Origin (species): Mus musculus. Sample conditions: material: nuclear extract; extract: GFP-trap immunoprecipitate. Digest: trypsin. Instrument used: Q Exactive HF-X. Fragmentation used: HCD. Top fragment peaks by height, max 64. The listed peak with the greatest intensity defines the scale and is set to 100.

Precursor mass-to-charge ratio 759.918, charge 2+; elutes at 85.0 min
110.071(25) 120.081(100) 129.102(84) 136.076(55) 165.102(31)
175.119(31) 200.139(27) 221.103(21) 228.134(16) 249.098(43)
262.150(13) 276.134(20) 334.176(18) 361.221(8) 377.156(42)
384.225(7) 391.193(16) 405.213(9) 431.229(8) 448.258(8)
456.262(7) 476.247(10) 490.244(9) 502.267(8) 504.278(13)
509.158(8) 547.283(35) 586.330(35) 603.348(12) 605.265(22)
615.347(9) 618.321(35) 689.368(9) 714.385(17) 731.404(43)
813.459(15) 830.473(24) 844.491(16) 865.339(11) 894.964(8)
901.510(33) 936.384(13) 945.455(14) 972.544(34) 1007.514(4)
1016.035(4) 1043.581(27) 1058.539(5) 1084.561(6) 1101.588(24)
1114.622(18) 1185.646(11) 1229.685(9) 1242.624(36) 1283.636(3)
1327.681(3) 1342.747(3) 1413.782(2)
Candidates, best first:
1. GLYAAAAAVLAGVESR	99%
Modified residues: none
Elemental formula: C67H111N19O21
Bonds covered: 12 of 15
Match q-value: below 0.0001
Organism: Mus musculus
Measured neutral mass: 1517.821 Da
Peak labels: 175.119 (y1) | 262.150 (y2) | 391.193 (y3) | 731.404 (y7) | 830.473 (y8) | 1043.581 (y11) | 1114.622 (y12) | 1185.646 (y13) | 334.176 (b3) | 405.213 (b4) | 476.247 (b5) | 547.283 (b6) | 618.321 (b7) | 689.368 (b8) | 901.510 (b10) | 972.544 (b11) | 714.385 (y7-NH3) | 448.258 (a5) | 228.134 (internal-AGV) | 136.076 (Y immonium)